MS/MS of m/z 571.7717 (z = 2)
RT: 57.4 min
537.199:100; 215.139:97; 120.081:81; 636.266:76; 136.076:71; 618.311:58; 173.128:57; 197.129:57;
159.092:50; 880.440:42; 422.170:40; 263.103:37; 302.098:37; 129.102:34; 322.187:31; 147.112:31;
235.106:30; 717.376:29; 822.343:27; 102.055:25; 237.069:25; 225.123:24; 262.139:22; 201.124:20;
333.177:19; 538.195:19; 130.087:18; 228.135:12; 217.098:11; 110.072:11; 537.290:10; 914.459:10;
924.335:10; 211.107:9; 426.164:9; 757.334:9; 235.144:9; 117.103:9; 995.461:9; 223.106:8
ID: FDYVGEVGEK
Match confidence: very strong
Other candidates: n/a
PTMs: none
Precursor error: -0.3 ppm
Intensity explained: 38%
Bond coverage: 6 of 9
Observed mass: 1141.529 Da
Order not fixed by the main ion series: G5-V7, G8-E9
Ions assigned: imm E = 102.055, imm F = 120.081, y(1)-H2O = 129.102, y(1)-NH3 = 130.087, imm Y = 136.076, y(1) = 147.112, a(2) = 235.106, b(2) = 263.103, y(3) = 333.177, b(3) = 426.164, y(6) = 618.311, y(7) = 717.376, y(8) = 880.440, y(9) = 995.461

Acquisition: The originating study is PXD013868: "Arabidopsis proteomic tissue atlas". Origin (species): Arabidopsis thaliana. Experimental condition: strain: Columbia-0; genotype: wild type. The peptides come from proteins digested with trypsin. Note that the data were acquired on Q Exactive HF with HCD fragmentation.